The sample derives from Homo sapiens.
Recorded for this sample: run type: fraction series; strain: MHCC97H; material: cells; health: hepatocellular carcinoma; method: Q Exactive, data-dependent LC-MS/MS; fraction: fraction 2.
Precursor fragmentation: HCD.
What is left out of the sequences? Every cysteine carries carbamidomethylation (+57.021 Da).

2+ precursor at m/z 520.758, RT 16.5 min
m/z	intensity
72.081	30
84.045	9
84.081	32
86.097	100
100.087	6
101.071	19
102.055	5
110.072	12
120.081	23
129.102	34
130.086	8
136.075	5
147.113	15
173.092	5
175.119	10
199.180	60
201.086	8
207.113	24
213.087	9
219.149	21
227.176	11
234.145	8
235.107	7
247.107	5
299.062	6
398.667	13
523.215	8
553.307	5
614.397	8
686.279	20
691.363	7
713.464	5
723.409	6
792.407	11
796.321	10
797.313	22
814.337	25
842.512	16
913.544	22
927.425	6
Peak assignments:
147.11	y1
234.15	y2
523.22	y4
686.28	y5
814.34	y6
927.43	y7
227.18	b2
129.10	y1-H2O
130.09	y1-NH3
796.32	y6-H2O
797.31	y6-NH3
398.67	y6-H2O(2+)
199.18	a2
84.05	Imm-Q-NH3
84.08	Imm-K-NH3
86.10	Imm-L/I
101.07	Imm-Q
136.08	Imm-Y
Top candidate: LIQYCQ[+0.9840]SK
Posterior probability: 99%
Modifications: deamidation on Q6
Elemental formula: C45H73N11O15S
Calculated mass: 1039.5008 Da
Bond coverage: 6 of 7
Protein: Aldo-keto reductase family 1 member B1 (AKR1B1, P15121)
Species: Homo sapiens
Likely co-fragmented peptide: KAEVVQVIR (2+), giving y1 175.12, y5 614.40, y6 713.46, y7 842.51, y8 913.54